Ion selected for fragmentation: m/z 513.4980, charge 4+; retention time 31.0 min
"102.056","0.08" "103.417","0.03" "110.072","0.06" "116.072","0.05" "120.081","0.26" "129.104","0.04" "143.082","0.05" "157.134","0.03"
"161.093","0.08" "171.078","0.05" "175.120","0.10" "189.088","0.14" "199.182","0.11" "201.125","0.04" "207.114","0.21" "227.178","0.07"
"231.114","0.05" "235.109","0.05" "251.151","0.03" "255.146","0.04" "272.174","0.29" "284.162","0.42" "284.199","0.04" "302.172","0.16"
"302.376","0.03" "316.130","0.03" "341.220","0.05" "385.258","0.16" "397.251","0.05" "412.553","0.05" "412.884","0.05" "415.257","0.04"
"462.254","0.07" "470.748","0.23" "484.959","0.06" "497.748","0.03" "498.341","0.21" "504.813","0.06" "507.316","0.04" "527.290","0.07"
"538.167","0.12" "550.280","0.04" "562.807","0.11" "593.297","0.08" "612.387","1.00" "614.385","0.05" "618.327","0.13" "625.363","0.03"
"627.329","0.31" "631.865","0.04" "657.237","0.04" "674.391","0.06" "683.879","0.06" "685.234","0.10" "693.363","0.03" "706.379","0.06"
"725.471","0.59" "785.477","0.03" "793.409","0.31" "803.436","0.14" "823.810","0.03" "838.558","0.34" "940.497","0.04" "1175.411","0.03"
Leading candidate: M[Oxidation]NM[Oxidation]EFIEAIHELEKER, 99%
Modified residues: oxidation on M1 and oxidation on M3
Formula: C87H139N23O30S2
Calculated mass: 2049.9500 Da
Mass error: +6.3 ppm
Share of listed intensity explained: 25%
Bond coverage: 9 of 15
Precursor neutral mass: 2049.963 Da
Order taken from the database: M1-E4, L12-E15
Fragment annotation:
mz,ion
102.056,E immonium
110.072,H immonium
120.081,F immonium
175.120,y1
470.748,y7^2
527.290,y8^2
538.167,b4
562.807,y9^2
618.327,y10-H2O^2
627.329,y10^2
657.237,a5
674.391,y5
683.879,y11^2
685.234,b5
803.436,y6
940.497,y7
Probable second peptide in the scan: STLINLIPR (2+, m/z 513.82): b2 189.088, y2 272.174, b3 302.172, y3 385.258, b4 415.257, y4 498.341, y5 612.387, y6 725.471, y7 838.558

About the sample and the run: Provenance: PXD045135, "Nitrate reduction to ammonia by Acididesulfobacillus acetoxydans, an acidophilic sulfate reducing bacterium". Source organism: Acididesulfobacillus acetoxydans. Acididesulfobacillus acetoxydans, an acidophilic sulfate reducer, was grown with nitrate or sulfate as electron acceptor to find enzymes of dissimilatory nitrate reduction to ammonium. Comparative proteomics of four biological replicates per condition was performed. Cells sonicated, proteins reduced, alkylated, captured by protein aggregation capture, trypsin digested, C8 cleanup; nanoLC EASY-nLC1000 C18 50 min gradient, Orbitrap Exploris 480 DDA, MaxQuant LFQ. Experimental condition: strain: DSM 29876; material: cells; medium: anoxic basal medium with glycerol and yeast extract; time: mid-exponential phase; treatment: nitrate as electron acceptor (20 mM nitrate). Peptides were generated by digestion with trypsin. The measurements used Orbitrap Exploris 480 as the mass spectrometer and HCD for fragmentation.